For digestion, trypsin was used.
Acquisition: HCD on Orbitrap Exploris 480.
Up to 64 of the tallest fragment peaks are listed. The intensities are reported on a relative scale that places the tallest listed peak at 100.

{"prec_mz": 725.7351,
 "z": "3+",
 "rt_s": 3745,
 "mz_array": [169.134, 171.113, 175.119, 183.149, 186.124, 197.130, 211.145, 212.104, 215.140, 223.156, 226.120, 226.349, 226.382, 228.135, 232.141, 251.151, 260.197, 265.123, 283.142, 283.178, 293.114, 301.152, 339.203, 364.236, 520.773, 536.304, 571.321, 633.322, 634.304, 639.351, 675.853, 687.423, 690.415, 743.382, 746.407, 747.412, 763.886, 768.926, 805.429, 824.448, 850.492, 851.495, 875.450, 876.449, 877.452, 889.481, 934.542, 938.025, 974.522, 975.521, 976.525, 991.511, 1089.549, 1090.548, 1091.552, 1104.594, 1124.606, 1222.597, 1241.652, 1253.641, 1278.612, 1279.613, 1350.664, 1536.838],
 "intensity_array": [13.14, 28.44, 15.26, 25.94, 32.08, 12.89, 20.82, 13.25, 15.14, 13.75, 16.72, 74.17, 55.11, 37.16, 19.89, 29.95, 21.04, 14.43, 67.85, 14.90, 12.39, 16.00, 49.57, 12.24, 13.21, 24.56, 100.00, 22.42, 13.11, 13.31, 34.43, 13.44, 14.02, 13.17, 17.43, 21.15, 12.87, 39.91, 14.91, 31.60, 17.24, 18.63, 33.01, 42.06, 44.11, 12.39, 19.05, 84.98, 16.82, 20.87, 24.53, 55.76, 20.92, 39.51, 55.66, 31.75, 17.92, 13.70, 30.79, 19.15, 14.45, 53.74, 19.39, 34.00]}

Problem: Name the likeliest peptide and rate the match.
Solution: DGKPLQPVVHIWDSETLLK, near certain

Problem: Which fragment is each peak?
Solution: 938.025 y16 2+, 283.142 b3-H2O, 991.511 y8, 339.203 int. PLQ, 768.926 y13 2+, 1536.838 y13, 1104.594 y9, 824.448 y14-NH3 2+, 1241.652 y10, 536.304 b10 2+, 260.197 y2, 934.542 b9, 301.152 b3, 805.429 y7, 283.178 int. GKP, 690.415 y6, 639.351 b6
Probable second peptide in the scan: VAGMDVELTVEER/2 at m/z 724.35, with 171.113 b2, 175.119 y1, 228.135 b3, 633.322 y5, 746.407 y6, 875.450 y7, 974.522 y8, 1089.549 y9